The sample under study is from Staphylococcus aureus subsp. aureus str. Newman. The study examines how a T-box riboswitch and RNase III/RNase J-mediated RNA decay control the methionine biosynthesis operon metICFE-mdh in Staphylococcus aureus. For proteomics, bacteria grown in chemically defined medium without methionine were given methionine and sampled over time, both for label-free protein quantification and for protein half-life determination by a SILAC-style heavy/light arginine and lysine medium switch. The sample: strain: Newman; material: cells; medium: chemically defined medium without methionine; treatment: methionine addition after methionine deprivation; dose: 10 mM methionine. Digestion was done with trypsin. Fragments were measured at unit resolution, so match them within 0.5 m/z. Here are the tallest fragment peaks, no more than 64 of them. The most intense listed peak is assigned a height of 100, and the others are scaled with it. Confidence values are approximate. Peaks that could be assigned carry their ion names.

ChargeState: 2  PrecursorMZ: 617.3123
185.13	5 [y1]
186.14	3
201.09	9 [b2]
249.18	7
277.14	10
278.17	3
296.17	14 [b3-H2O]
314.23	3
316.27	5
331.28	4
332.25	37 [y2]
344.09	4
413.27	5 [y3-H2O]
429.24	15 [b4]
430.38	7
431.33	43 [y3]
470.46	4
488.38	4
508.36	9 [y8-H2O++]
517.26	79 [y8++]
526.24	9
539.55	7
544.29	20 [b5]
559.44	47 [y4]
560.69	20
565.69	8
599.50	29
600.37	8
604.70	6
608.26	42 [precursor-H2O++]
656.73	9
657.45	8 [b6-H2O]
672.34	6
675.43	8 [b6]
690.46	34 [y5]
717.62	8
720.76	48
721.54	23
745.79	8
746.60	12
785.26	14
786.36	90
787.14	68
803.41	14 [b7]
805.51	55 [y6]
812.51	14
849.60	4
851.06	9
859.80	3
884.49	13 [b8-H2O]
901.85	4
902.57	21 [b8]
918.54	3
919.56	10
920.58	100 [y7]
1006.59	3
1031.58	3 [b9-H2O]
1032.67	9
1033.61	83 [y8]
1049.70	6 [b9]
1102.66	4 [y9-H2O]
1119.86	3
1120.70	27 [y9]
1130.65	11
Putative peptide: LSLDDMQVFR[Label:13C(6)15N(4)]
Conf.: near certain
Molecular formula: C47[13C]6H86N10[15N]4O17S; Precursor mass error: +0.1 ppm; Bonds covered: 9 of 9; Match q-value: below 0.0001; Protein's organism: Staphylococcus aureus